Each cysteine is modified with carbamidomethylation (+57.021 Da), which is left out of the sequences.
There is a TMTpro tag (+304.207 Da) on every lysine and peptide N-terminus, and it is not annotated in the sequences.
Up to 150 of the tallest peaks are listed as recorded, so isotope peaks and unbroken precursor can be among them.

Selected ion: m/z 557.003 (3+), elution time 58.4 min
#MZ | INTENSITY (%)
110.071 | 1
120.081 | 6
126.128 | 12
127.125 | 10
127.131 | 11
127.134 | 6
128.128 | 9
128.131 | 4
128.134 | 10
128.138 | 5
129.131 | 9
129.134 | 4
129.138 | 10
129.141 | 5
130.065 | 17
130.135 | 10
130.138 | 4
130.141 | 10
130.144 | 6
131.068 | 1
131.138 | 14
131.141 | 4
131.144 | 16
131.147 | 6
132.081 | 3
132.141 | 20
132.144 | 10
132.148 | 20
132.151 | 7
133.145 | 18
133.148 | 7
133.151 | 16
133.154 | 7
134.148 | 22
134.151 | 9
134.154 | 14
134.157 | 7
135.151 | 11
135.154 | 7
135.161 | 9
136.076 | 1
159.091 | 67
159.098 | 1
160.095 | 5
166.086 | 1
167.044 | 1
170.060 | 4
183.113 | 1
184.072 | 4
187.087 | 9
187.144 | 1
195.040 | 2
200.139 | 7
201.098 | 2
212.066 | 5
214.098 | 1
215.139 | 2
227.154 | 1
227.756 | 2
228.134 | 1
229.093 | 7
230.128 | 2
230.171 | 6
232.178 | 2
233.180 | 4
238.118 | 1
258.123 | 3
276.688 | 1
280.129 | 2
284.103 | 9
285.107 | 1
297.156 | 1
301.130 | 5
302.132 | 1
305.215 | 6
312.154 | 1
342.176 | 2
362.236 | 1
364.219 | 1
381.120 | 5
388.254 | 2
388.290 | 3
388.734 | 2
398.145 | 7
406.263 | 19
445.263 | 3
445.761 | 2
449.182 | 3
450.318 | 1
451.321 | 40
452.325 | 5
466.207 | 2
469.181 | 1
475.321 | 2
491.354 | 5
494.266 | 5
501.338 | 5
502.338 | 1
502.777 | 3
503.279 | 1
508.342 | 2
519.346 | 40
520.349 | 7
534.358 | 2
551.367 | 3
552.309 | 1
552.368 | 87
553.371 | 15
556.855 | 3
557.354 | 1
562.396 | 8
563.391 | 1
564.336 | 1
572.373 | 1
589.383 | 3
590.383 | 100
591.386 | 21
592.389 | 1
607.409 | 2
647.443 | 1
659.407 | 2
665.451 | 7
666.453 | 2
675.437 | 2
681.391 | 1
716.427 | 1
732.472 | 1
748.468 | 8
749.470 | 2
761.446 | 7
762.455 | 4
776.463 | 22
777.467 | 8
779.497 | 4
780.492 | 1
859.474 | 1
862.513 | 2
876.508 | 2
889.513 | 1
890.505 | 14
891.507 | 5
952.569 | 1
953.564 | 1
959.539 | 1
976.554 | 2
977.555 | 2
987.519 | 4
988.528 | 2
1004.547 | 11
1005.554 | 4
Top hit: TLAWNNITK
P(correct): 99%
Mods: only the fixed ones
Protein's organism: Homo sapiens
Neutral mass: 1667.987 Da
Explained peaks: 126.128 is reporter, 127.125 is reporter, 127.131 is reporter, 127.134 is reporter, 128.128 is reporter, 128.131 is reporter, 128.134 is reporter, 128.138 is reporter, 129.131 is reporter, 129.134 is reporter, 129.138 is reporter, 129.141 is reporter, 130.135 is reporter, 130.138 is reporter, 130.141 is reporter, 130.144 is reporter, 131.138 is reporter, 131.141 is reporter, 131.144 is reporter, 131.147 is reporter, 132.141 is reporter, 132.144 is reporter, 132.148 is reporter, 132.151 is reporter, 133.145 is reporter, 133.148 is reporter, 133.151 is reporter, 133.154 is reporter, 134.148 is reporter, 134.151 is reporter, 134.154 is reporter, 134.157 is reporter, 135.151 is reporter, 135.154 is reporter, 135.161 is reporter, 159.091 is W immonium, 160.095 is W immonium M+1, 187.144 is internal IT-28, 200.139 is internal NI-28, 201.098 is internal NN-28, 215.139 is internal IT, 228.134 is internal NI, 229.093 is internal NN, 230.128 is internal AW-28, 258.123 is internal AW, 276.688 is y2^2+, 301.130 is internal WN, 302.132 is internal WN M+1, 305.215 is intact tag, 342.176 is internal NNI, 406.263 is b1, 451.321 is y1, 452.325 is y1 M+1, 491.354 is a2, 501.338 is b2-18, 502.338 is b2-18 M+1, 519.346 is b2, 520.349 is b2 M+1, 534.358 is y2-18, 552.368 is y2, 553.371 is y2 M+1, 572.373 is b3-18, 590.383 is b3, 591.386 is b3 M+1, 592.389 is b3 M+2, 647.443 is y3-18, 665.451 is y3, 666.453 is y3 M+1, 748.468 is a4, 749.470 is a4 M+1, 776.463 is b4, 777.467 is b4 M+1, 779.497 is y4, 862.513 is a5, 876.508 is y5-17, 890.505 is b5, 891.507 is b5 M+1, 976.554 is a6, 977.555 is a6 M+1, 987.519 is b6-17, 988.528 is b6-17 M+1, 1004.547 is b6, 1005.554 is b6 M+1

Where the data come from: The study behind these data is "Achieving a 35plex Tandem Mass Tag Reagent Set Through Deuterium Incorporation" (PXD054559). The sample was prepared from Homo sapiens. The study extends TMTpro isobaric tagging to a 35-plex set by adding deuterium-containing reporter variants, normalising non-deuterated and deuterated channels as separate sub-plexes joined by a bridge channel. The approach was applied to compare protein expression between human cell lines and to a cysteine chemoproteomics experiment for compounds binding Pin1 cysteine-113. Sample conditions: material: cells. The digest was prepared with trypsin. Peptide fragmentation: HCD.